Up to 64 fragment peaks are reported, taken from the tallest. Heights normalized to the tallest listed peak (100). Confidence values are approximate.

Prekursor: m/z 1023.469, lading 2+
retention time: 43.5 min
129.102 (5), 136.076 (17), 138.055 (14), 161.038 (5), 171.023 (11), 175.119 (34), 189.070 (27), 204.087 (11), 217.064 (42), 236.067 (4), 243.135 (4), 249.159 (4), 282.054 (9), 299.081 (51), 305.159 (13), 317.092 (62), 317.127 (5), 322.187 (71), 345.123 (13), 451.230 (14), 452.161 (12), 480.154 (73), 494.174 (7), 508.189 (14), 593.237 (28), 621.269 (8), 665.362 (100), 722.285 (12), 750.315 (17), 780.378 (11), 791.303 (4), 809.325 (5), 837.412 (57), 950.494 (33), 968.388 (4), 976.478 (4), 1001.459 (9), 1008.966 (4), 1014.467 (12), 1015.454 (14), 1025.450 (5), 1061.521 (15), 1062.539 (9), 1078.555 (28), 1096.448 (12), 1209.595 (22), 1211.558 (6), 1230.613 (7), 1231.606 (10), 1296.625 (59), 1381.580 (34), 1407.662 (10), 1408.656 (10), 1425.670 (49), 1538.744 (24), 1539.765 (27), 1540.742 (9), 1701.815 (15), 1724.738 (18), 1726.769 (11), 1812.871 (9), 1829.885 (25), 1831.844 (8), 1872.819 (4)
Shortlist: {"M[+15.9949]S[-18.0106]QYLESMQIGDTIEFR": "highly likely"}
Modified residues: oxidation on M1 and dehydration on S2
Chemical formula: C88H136N22O30S2
Calculated monoisotopic mass: 2044.9234 Da
Cleavages seen: 13 of 16
Precursor neutral mass: 2044.923 Da
Residues the ladder does not order: M1-S2, G11-D12, T13-I14
Peak labels:
129.102 (5) = n/a, 136.076 (17) = immonium Y, 138.055 (14) = n/a, 161.038 (5) = n/a, 171.023 (11) = n/a, 175.119 (34) = y1, 189.070 (27) = a2, 204.087 (11) = n/a, 217.064 (42) = b2, 236.067 (4) = n/a, 243.135 (4) = internal-LE, 249.159 (4) = n/a, 282.054 (9) = n/a, 299.081 (51) = n/a, 305.159 (13) = y2-NH3, 317.092 (62) = n/a, 317.127 (5) = a3, 322.187 (71) = y2, 345.123 (13) = b3, 451.230 (14) = y3, 452.161 (12) = n/a, 480.154 (73) = n/a, 494.174 (7) = n/a, 508.189 (14) = b4, 593.237 (28) = n/a, 621.269 (8) = b5, 665.362 (100) = y5, 722.285 (12) = n/a, 750.315 (17) = b6, 780.378 (11) = n/a, 791.303 (4) = n/a, 809.325 (5) = n/a, 837.412 (57) = y7, 950.494 (33) = y8, 968.388 (4) = b8, 976.478 (4) = n/a, 1001.459 (9) = n/a, 1008.966 (4) = n/a, 1014.467 (12) = precursor-H2O(2+), 1015.454 (14) = n/a, 1025.450 (5) = n/a, 1061.521 (15) = y9-NH3, 1062.539 (9) = n/a, 1078.555 (28) = y9, 1096.448 (12) = b9, 1209.595 (22) = y10, 1211.558 (6) = n/a, 1230.613 (7) = n/a, 1231.606 (10) = n/a, 1296.625 (59) = y11, 1381.580 (34) = b12, 1407.662 (10) = y12-H2O, 1408.656 (10) = y12-H2O isotope, 1425.670 (49) = y12, 1538.744 (24) = y13, 1539.765 (27) = n/a, 1540.742 (9) = n/a, 1701.815 (15) = y14, 1724.738 (18) = b15, 1726.769 (11) = n/a, 1812.871 (9) = n/a, 1829.885 (25) = y15, 1831.844 (8) = n/a, 1872.819 (4) = n/a

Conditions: The biological material was derived from Homo sapiens. The sample: material: lens fiber cells; extract: urea-insoluble fraction. For digestion, trypsin was used. Instrument: Q Exactive (fragmentation by HCD).